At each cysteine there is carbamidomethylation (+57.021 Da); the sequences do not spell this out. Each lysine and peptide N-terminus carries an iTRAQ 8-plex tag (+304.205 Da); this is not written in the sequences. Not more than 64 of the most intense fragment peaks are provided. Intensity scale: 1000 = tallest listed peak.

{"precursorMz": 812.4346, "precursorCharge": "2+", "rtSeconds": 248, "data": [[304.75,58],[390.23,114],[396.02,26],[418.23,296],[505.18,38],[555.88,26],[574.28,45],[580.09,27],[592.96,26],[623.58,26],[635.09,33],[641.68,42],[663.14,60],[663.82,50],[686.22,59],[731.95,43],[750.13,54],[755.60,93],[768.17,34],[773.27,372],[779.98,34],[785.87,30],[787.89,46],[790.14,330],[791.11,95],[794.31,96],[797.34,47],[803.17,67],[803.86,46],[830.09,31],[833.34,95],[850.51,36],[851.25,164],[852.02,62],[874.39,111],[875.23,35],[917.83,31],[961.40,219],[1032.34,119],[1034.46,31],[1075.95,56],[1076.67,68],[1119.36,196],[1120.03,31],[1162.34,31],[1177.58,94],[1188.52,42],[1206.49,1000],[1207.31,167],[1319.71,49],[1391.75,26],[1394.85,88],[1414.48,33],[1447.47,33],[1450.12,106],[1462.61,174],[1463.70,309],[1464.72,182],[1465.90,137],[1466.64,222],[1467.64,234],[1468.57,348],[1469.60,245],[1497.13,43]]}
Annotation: 773.27 = y7; 874.39 = y8 +T; 961.40 = y9 +S; 1032.34 = y10 +A; 1119.36 = y11 +S; 1206.49 = y12 +S; 418.23 = b1 +I; 505.18 = b2 +S; 1076.67 = b8; 1177.58 = b9 +T; 1188.52 = y12-H2O; 574.28 = b3-H2O; 833.34 = b6-H2O; 390.23 = a1; 875.23 = y8 M+1; 1207.31 = y12 M+1
Peptide candidates:
1) ISSASTPQTSQGR (almost certain, 99%)
Modifications: only the fixed ones
Error: +1.0 ppm
Share of listed intensity explained: 42%
Bonds covered: 8 of 12
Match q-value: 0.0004
Protein match: LAS seventeen-binding protein 3 (LSB3, P43603)
Residues: 379-391
Organism: Saccharomyces cerevisiae
Neutral mass: 1622.855 Da
Order taken from the database: P7-Q8, S10-R13

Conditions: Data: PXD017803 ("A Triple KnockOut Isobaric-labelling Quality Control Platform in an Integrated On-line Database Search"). organism=Saccharomyces cerevisiae. The digestion used trypsin. Dissociation method: CID. Fragments were measured at unit resolution, so match them within 0.5 m/z.